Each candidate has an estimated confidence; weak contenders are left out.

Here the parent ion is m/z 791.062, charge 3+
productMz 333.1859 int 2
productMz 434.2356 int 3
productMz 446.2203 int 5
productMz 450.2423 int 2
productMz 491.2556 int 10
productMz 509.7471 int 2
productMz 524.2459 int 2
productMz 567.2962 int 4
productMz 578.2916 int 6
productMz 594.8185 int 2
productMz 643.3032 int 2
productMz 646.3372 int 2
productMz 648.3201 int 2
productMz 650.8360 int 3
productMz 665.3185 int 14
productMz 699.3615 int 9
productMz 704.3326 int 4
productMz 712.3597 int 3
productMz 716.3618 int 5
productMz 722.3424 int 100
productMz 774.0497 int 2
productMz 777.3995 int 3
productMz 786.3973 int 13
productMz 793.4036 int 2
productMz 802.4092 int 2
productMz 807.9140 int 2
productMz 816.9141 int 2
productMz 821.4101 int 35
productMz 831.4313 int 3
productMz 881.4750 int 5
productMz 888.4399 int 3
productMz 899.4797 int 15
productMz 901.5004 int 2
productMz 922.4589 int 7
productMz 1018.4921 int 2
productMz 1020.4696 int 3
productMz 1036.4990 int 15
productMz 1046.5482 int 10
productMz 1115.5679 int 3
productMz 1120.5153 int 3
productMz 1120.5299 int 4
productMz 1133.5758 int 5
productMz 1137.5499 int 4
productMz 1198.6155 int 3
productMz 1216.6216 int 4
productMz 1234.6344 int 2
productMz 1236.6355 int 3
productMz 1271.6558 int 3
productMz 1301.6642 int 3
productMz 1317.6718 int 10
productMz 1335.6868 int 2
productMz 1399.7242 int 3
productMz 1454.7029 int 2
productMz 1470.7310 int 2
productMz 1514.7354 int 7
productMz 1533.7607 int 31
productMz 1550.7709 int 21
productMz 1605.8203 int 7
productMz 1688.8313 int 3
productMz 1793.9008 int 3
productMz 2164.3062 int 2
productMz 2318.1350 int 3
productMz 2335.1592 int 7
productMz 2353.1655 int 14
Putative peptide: KTTN[Deamidated]GPVSLFSTTNTVGSSGTTGR (95%)
Modified residues: deamidation on N4 | Theoretical neutral mass: 2370.1663 Da | Explained intensity: 80% | Backbone bonds with an ion: 16 of 23 | Source protein: Protein MENT (Ment, Q569E4) | Protein positions: 124-147 | Measured neutral mass: 2370.164 Da
Matched peaks: 333.1859 (y3) | 434.2356 (y4) | 491.2556 (y5) | 578.2916 (y6) | 665.3185 (y7) | 722.3424 (y8) | 821.4101 (y9) | 922.4589 (y10) | 1036.4990 (y11) | 1137.5499 (y12) | 793.4036 (y16^2) | 446.2203 (b4) | 699.3615 (b7) | 786.3973 (b8) | 899.4797 (b9) | 450.2423 (b9^2) | 1046.5482 (b10) | 1133.5758 (b11) | 567.2962 (b11^2) | 1234.6344 (b12) | 1335.6868 (b13) | 1550.7709 (b15) | 1793.9008 (b18) | 704.3326 (y8-H2O) | 1018.4921 (y11-H2O) | 509.7471 (y11-H2O^2) | 1120.5299 (y12-NH3) | 1454.7029 (y15-H2O) | 881.4750 (b9-H2O) | 1115.5679 (b11-H2O) | 1216.6216 (b12-H2O) | 1317.6718 (b13-H2O) | 716.3618 (b14-H2O^2) | 1533.7607 (b15-NH3) | 816.9141 (b16-NH3^2) | 1688.8313 (b17-H2O) | 888.4399 (b18-H2O^2)

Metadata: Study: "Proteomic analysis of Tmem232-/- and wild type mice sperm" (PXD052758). Sample species: Mus musculus. Recorded for this sample: material: sperm from caudal epididymis; time: 8 weeks old; multiplexed genotypes: Tmem232 knockout and wild type. Peptides were produced with trypsin as the protease. Spectrometer: timsTOF Pro. Fragment peaks have been charge-reduced to 1+ wherever their charge could be determined.